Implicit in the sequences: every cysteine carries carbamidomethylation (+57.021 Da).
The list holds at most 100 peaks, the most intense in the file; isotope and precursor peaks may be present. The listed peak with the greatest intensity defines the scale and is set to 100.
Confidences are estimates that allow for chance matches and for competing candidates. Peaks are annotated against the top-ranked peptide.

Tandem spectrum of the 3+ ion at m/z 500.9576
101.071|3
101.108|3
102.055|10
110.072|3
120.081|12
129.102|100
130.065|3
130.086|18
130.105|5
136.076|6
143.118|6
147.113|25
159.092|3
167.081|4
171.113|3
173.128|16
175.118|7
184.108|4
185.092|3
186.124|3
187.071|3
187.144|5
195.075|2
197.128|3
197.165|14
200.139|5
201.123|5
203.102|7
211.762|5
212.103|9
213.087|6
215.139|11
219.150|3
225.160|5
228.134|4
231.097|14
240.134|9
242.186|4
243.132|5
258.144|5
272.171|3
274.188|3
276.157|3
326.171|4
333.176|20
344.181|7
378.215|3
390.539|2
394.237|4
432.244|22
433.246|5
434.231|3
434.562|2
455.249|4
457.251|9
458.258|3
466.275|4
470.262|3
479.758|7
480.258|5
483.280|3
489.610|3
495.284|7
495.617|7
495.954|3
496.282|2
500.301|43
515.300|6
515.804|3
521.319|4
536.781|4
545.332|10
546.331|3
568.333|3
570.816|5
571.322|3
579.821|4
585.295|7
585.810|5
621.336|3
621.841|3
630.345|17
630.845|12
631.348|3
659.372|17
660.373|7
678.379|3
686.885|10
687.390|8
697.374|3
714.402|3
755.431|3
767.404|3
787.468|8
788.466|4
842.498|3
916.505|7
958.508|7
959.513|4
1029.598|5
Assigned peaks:
y1 +K	147.113
y2 +E	276.157
y3 +G	333.176
y4 +V	432.244
y5 +I	545.332
y6 +N	659.372
y7 +K	787.468
y7 2+	394.237
y8 +E	916.505
y9 +L	1029.598
y9 2+	515.300
y10 2+ +E	579.821
y11 2+ +T	630.345
y12 2+ +I	686.885
y12 3+	458.258
b2 +KI	242.186
b6	714.402
b7 +K	842.498
y1-H2O	129.102
y1-NH3	130.086
y2-H2O	258.144
y10-H2O 2+	570.816
y11-H2O 2+	621.336
y12-NH3 2+	678.379
b2-NH3	225.160
b4-NH3	455.249
b5-NH3	568.333
b6-NH3	697.374
b8-NH3 2+	470.262
a1	101.108
prec-NH3 3+	495.284
internal-ITE-H2O	326.171
internal-ITE	344.181
E immonium	102.055
y1-H2O isotope	130.105
y4 isotope	433.246
prec-NH3 3+ isotope	495.617
prec-NH3 3+ 2nd isotope	495.954
y9 2+ isotope	515.804
y5 isotope	546.331
y10-H2O 2+ isotope	571.322
y11-H2O 2+ isotope	621.841
y11 2+ isotope	630.845
y11 2+ 2nd isotope	631.348
y6 isotope	660.373
y12 2+ isotope	687.390
y7 isotope	788.466
Top hit: KITELEKNIVGEK
Estimated confidence: confident
Lower-ranked matches: nothing close
Precursor error: -3.3 ppm
Matched intensity: 57%
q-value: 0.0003
Protein's organism: Mus musculus

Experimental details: Source species: Mus musculus. The study examines how the lncRNA EPR induces Mettl7a1 in mouse mammary gland cells and what METTL7A1 does in the cytoplasm. Mass spectrometry identified proteins co-purifying with FLAG-tagged METTL7A1 in NMuMG cells compared with mock cells, pointing to translation initiation factors and RNA-binding proteins. Peptides were generated by digestion with trypsin. The instrument was Q Exactive.